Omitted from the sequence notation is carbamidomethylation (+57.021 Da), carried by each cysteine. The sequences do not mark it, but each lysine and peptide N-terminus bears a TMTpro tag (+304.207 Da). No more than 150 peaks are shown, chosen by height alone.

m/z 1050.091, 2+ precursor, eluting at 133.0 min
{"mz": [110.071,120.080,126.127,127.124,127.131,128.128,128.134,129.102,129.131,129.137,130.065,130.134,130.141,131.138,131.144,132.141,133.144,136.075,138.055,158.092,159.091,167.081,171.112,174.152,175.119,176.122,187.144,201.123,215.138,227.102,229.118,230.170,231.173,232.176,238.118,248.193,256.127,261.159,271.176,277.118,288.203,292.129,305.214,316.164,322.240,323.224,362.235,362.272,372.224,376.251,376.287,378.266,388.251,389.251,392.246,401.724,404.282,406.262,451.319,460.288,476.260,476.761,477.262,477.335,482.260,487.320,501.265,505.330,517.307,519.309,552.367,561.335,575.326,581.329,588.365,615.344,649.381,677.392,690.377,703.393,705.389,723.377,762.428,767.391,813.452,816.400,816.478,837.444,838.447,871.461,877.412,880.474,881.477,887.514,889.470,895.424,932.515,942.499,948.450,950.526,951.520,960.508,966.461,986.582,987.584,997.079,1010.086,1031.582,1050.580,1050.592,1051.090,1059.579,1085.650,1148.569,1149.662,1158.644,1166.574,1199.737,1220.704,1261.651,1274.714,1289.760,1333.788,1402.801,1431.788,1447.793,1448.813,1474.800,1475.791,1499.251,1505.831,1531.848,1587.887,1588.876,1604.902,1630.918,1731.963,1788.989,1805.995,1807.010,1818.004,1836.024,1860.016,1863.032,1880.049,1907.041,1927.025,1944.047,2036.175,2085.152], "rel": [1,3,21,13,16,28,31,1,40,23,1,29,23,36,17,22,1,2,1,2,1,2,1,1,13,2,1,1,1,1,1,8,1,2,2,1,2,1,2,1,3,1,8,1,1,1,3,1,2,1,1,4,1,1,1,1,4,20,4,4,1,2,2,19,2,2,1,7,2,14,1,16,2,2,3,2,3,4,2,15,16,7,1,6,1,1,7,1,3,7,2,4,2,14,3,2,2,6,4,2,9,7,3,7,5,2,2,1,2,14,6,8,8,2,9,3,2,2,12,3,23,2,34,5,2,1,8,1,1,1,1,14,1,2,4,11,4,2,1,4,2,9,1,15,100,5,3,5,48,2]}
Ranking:
- TVM[Oxidation]DLAVVLFETATLR (confident)
Modified residues: oxidation on M3; Monoisotopic mass: 2098.1669 Da; Bonds covered: 13 of 15; From protein: Endoplasmin (Hsp90b1, P08113); Position in protein: 709-724; Organism: Mus musculus; Measured neutral mass: 2098.167 Da; Order not shown by the fragments: M3-D4
Peak annotations: immonium F 120.08; reporter ion 126.13; reporter ion 127.12; reporter ion 127.13; reporter ion 128.13; reporter ion 128.13; reporter ion 129.13; reporter ion 129.14; reporter ion 130.13; reporter ion 130.14; reporter ion 131.14; reporter ion 131.14; reporter ion 132.14; reporter ion 133.14; y1-NH3 158.09; y1 175.12; y1 isotope 176.12; y2-NH3 271.18; y2 288.20; cleaved tag 305.21; y3-NH3 372.22; a1 378.27; y3 389.25; b1 406.26; y4 460.29; a2 477.34; b2-H2O 487.32; b2 505.33; y5 561.34; b3-CH4SO 588.37; y6 690.38; b4-CH4SO 703.39; b4 767.39; b5-CH4SO 816.48; y7 837.44; b5 880.47; b5 isotope 881.48; b6-CH4SO 887.51; y8-H2O 932.52; y8 950.53; b6 951.52; b7-CH4SO 986.58; b7-CH4SO isotope 987.58; y9-H2O 1031.58; b8-CH4SO 1085.65; b15-H2O 1907.04

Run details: Organism: Mus musculus. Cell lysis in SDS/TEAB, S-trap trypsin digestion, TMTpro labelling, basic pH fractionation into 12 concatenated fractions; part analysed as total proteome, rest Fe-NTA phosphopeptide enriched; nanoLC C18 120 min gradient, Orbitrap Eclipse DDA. Conditions of this sample: material: chondrocytes; extract: total protein (unenriched); fraction: 09. Proteolysis was carried out with trypsin.